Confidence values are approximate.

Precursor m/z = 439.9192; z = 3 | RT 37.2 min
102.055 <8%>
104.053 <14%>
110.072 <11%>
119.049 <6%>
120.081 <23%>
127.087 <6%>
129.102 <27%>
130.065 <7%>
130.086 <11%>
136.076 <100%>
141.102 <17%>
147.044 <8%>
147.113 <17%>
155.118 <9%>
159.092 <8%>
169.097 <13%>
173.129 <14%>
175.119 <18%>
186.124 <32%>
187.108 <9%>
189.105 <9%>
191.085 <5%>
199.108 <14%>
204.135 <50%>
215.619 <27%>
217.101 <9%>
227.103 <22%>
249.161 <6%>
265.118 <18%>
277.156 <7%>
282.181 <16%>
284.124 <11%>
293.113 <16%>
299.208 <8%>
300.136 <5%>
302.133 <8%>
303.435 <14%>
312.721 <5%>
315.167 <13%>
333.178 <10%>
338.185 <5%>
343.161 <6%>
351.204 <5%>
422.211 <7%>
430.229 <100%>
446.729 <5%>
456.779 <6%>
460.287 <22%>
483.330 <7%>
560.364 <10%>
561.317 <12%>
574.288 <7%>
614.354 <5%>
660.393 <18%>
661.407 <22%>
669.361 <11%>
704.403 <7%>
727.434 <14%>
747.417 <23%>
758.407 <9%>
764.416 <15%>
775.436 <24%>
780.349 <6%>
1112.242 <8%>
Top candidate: YELK(cam)LAIPEGK (prob. 90%)
Chemical formula: C61H100N14O18
Mass error: +1.3 ppm
Intensity explained: 60%
Bonds covered: 9 of 10
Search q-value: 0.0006
Precursor neutral mass: 1316.736 Da
Annotation: 147.113 is y(1); 204.135 is y(2); 333.178 is y(3); 430.229 is y(4); 215.619 is y(4) 2+; 614.354 is y(6); 727.434 is y(7); 456.779 is y(8) 2+; 293.113 is b(2); 704.403 is b(5); 775.436 is b(6); 129.102 is y(1)-H2O; 130.086 is y(1)-NH3; 186.124 is y(2)-H2O; 187.108 is y(2)-NH3; 315.167 is y(3)-H2O; 574.288 is b(4)-NH3; 758.407 is b(6)-NH3; 265.118 is a(2); 199.108 is internal PE-CO; 227.103 is internal PE; 282.181 is internal AIP; 284.124 is internal PEG; 299.208 is internal LK(cam); 483.330 is internal LK(cam)LA; 102.055 is Imm-E; 136.076 is Imm-Y

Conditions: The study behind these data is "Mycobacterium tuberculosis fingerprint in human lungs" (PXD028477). The study covers Homo sapiens and Mycobacterium tuberculosis H37Rv. Conditions of this sample: material: exhaled breath condensate; extract: total protein, trypsin digest. The proteins had been digested by trypsin. Mass spectrometer used: Q Exactive HF-X.